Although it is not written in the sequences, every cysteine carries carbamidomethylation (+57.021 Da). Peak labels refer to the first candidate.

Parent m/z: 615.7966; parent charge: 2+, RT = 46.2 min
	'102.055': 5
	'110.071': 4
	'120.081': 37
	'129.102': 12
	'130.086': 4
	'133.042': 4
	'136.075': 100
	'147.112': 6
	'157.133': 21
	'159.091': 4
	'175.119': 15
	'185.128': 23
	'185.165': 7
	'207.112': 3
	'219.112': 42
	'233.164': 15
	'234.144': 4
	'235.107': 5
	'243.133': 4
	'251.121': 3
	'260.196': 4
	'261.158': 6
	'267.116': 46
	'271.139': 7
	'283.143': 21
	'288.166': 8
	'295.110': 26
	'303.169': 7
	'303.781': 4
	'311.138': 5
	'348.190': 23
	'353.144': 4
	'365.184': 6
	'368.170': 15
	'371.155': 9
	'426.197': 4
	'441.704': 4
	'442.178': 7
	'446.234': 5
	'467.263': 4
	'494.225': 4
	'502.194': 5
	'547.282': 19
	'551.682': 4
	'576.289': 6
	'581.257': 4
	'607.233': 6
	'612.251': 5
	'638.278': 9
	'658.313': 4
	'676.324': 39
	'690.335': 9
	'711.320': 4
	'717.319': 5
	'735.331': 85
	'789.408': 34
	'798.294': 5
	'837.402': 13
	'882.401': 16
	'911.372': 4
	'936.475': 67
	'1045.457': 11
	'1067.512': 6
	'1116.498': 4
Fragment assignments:
  102.055 immonium E
  120.081 immonium F
  136.075 immonium Y
  175.119 y1
  233.164 internal-FI-CO
  243.133 internal-IE
  261.158 internal-FI
  267.116 a2
  271.139 y2-NH3
  288.166 y2
  295.110 b2
  442.178 b3
  446.234 y4
  547.282 y5
  658.313 y6-H2O
  676.324 y6
  789.408 y7
  936.475 y8
  1067.512 y9
Rank 1: YMFIETSAP[+15.9949]R
P(correct): 90%
Alternative assignments: n/a
Chemical formula: C55H83N13O17S
Calculated mass: 1229.5751 Da
Measured neutral mass: 1229.579 Da
Order not shown by the fragments: S7-A8

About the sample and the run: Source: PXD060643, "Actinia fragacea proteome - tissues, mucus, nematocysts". Sampled organism(s): Actinia fragacea. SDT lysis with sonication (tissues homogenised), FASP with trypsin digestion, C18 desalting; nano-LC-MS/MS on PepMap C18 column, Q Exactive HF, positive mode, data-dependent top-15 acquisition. The sample: material: nematocysts; extract: SDT buffer protein extract, trypsin digest. Proteins were proteolysed with trypsin. Spectra were acquired on Q Exactive HF.